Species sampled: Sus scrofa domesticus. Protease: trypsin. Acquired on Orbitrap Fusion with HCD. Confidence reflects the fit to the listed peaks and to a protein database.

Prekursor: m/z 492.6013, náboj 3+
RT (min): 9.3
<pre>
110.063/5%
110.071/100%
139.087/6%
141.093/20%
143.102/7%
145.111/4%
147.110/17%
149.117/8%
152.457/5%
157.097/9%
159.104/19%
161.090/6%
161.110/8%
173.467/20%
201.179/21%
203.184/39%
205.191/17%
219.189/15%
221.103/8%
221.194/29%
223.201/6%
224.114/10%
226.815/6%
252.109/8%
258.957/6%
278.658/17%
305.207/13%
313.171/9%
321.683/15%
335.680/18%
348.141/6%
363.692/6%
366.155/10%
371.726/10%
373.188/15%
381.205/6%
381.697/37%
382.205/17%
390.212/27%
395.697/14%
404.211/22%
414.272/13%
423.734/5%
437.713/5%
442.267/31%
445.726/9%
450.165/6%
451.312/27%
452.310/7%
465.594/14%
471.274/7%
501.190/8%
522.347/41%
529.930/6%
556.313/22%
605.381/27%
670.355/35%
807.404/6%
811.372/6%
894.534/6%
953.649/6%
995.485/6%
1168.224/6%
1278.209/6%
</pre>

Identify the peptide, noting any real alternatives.
(itraq8)-HNNHM(ox)AK(itraq8)
ID confidence: 99%
Other possibilities: -

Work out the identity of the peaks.
451.312 -> y1 | 522.347 -> y2 | 442.267 -> b1 | 556.313 -> b2 | 278.658 -> b2(2+) | 670.355 -> b3 | 335.680 -> b3(2+) | 807.404 -> b4 | 404.211 -> b4(2+) | 395.697 -> b4-NH3(2+) | 414.272 -> a1 | 110.071 -> H immonium | 305.207 -> tag ion

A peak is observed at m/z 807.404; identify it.
The peak at m/z 807.404 belongs to b4, i.e. the first 4 residues (HNNH), charge 1+.

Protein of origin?
Creatine kinase B-type (CKB, Q29594), residues 26 to 32 (shared; other genes: 1).

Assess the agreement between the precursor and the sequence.
We calculate m/z 492.6048, so the error is -7.0 ppm.

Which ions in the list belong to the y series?
y1 and y2.